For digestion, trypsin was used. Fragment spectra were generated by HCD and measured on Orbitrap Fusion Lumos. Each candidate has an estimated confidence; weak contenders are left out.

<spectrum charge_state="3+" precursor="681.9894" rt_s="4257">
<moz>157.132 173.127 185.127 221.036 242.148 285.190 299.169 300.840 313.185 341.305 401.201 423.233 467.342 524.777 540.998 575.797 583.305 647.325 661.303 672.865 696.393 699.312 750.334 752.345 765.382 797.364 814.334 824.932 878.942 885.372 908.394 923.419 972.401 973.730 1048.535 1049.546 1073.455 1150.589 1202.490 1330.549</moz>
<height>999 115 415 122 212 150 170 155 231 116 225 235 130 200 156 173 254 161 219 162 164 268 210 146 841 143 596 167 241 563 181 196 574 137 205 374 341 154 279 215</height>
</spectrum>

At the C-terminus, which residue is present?
Residue: arginine (R).

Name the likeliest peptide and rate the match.
AITDLSLQETSADEM[Oxidation]TFR [confident]

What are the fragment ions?
157.132 a2; 185.127 b2; 242.148 internal LQ; 401.201 b4; 423.233 y3; 583.305 b6-H2O; 696.393 b7-H2O; 699.312 y5; 750.334 y6-CH4SO; 814.334 y6; 885.372 y7; 972.401 y8; 1073.455 y9; 1202.490 y10; 1330.549 y11

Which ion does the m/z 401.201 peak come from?
The peak at m/z 401.201 is the ion b4, which here means the first 4 residues (AITD), charge 1+.

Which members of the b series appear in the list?
b2 and b4.

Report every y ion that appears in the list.
y3, y5, y6, y7, y8, y9, y10 and y11.

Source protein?
Ermin (ERMN, Q8TAM6), residues 93 to 110.